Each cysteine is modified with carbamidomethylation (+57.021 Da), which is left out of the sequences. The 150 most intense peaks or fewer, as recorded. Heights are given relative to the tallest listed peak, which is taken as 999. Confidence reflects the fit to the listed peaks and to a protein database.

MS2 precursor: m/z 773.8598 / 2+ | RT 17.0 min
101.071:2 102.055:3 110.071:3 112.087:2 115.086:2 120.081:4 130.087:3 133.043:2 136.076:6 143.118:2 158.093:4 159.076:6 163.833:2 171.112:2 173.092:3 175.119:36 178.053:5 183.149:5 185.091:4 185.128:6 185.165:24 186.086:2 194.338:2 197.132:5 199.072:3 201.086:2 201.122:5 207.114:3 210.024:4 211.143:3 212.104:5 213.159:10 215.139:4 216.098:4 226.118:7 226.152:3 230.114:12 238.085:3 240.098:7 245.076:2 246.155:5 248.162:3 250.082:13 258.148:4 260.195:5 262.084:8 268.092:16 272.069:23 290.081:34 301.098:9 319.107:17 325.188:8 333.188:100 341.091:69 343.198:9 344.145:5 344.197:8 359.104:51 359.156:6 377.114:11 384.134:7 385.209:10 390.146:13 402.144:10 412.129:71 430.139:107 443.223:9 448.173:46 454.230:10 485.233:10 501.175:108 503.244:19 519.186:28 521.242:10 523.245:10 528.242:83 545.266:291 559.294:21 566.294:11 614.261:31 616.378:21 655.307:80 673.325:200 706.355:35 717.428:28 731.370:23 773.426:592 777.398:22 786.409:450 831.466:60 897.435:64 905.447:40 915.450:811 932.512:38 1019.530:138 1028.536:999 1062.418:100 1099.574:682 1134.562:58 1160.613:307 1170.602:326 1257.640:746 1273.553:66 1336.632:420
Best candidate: ECSAALEIQPDSAR
Probability correct: 99%
Elemental formula: C62H103N19O25S
Precursor error: -2.8 ppm
Cleavages seen: 11 of 13
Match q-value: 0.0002
Neutral mass: 1545.705 Da
Order taken from the database: E1-C2, P10-D11
Marked peaks:
y1: 175.119
y2: 246.155
y3: 333.188
y5: 545.266
y6: 673.325
y7: 786.409
y8: 915.450
y9: 1028.536
y10: 1099.574
y11: 1170.602
y12: 1257.640
b2: 290.081
b3: 377.114
b5: 519.186
y1-NH3: 158.093
y5-NH3: 528.242
y8-H2O: 897.435
b2-H2O: 272.069
b3-H2O: 359.104
b4-H2O: 430.139
b5-H2O: 501.175
b6-H2O: 614.261
a1: 102.055
a2: 262.084
internal SA: 159.076
internal AL: 185.128
internal SAA-H2O: 212.104
internal QP: 226.118
internal SAA: 230.114
internal CSA-H2O: 301.098
internal CSA: 319.107
internal SAAL: 343.198
internal AALE: 385.209
internal CSAA: 390.146
internal IQPD: 454.230
immonium Q: 101.071
immonium R-NH3: 112.087
immonium C(cam): 133.043

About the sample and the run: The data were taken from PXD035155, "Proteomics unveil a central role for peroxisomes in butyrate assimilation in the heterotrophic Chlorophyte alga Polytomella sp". Taxon: Polytomella sp. SAG 198.80. Sample details: strain: SAG 198.80; material: cells; medium: HBP medium with butyrate (1 gC/L); time: exponential growth phase. Protease used: trypsin. The mass spectrometer used for acquisition was Q Exactive HF.